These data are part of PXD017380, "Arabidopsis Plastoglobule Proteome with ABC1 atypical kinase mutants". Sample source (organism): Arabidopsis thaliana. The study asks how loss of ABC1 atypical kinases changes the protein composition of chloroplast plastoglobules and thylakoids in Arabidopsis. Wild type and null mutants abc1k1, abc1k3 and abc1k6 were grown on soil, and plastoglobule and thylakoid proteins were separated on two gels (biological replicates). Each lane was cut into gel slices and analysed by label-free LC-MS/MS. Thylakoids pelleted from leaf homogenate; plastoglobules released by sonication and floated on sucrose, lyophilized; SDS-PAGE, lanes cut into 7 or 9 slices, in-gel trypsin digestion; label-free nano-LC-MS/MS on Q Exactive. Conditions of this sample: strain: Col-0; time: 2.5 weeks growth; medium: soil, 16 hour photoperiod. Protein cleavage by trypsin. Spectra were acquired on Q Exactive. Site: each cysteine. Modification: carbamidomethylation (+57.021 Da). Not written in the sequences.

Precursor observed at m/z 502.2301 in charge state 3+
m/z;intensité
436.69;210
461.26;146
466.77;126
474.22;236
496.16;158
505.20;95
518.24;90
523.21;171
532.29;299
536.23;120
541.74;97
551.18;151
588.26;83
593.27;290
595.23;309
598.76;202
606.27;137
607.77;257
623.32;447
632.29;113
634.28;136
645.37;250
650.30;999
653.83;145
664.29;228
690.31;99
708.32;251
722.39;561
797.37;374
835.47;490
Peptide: SPTGEVIFGGETMR, carrying an aluminium ion in place of three protons (+23.958 Da) at an undetermined site
Certainty: 0.40
Also possible: none of these, probability 0.60
Observed mass: 1503.668 Da
Ions assigned: 593.27 = y5, 650.30 = y6, 797.37 = y7, 496.16 = b5, 595.23 = b6, 708.32 = b7, 518.24 = y4-18, 632.29 = y6-18, 690.31 = b7-18